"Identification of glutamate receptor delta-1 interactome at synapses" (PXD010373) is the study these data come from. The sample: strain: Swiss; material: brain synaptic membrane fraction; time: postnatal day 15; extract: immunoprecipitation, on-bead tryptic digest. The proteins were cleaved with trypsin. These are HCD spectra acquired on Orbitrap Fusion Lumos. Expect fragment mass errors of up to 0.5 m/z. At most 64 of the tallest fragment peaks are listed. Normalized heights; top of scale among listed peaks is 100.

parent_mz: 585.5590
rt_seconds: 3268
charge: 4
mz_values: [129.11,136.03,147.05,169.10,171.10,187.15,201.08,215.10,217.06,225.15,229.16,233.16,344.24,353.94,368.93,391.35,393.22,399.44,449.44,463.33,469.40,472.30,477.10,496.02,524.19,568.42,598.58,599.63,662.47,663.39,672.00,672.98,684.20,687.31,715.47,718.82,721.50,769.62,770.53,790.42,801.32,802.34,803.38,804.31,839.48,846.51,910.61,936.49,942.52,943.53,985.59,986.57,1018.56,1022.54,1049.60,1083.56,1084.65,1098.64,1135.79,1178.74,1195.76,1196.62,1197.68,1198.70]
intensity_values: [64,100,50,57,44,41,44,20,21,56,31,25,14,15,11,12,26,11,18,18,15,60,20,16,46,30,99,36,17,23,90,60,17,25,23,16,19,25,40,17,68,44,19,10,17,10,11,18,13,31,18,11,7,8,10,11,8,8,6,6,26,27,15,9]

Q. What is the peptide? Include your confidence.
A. SHPAMYNPVFPINNRPIMIK (confidence 99%)

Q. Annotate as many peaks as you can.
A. {"y1-H2O": 129.11, "Imm-Y": 136.03, "y1": 147.05, "b2": 225.15, "b6 2+": 344.24, "y3": 391.35, "b4": 393.22, "y10 3+": 399.44, "b5": 524.19, "y10 2+": 598.58, "y11 2+": 672.00, "b6": 687.31, "y12 2+": 721.50, "b7": 801.32, "b7 13C": 802.34, "y8": 985.59, "y8 13C": 986.57, "y9": 1098.64, "y10-NH3": 1178.74, "y10": 1195.76}

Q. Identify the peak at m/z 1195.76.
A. The signal at m/z 1195.76 is annotated y10: the last 10 residues (PINNRPIMIK), charge 1+.

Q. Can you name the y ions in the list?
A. y1, y3, y8, y9, y10, y11 and y12.

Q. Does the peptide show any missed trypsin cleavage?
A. No missed cleavages.

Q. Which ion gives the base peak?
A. The peak at m/z 136.03 comes from Imm-Y, that is, the immonium ion of tyrosine.